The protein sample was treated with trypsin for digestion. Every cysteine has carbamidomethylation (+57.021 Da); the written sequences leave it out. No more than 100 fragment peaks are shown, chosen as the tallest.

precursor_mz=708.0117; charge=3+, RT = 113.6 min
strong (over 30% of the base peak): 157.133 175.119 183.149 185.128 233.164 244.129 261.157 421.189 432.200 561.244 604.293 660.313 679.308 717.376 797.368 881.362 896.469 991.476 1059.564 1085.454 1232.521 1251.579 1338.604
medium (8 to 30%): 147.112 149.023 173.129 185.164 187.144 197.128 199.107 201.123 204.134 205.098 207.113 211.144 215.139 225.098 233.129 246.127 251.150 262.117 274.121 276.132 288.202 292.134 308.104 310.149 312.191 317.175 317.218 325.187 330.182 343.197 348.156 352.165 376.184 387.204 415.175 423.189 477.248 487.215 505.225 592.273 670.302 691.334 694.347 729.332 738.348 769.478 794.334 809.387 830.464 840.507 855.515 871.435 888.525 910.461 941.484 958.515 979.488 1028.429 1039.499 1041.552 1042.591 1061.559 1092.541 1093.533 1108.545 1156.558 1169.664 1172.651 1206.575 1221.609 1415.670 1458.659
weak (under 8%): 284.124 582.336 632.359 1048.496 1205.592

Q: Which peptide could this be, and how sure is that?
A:
1. LFCILHSPDELHVEPCR (firm)

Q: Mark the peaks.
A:
| m/z | ion |
|---|---|
| 1251.579 | y10 |
| 797.368 | y6 |
| 660.313 | y5 |
| 432.200 | y3 |
| 175.119 | y1 |
| 233.164 | a2 |
| 421.189 | b3 |
| 561.244 | y4 |
| 261.157 | b2 |
| 1338.604 | y11 |
| 729.332 | y12-H2O²⁺ |
| 1039.499 | y8 |
| 592.273 | PDELH internal |
| 738.348 | y12²⁺ |
| 415.175 | y3-NH3 |
| 871.435 | b7 |
| 910.461 | y7 |
| 1458.659 | y12-NH3 |
| 387.204 | CIL internal |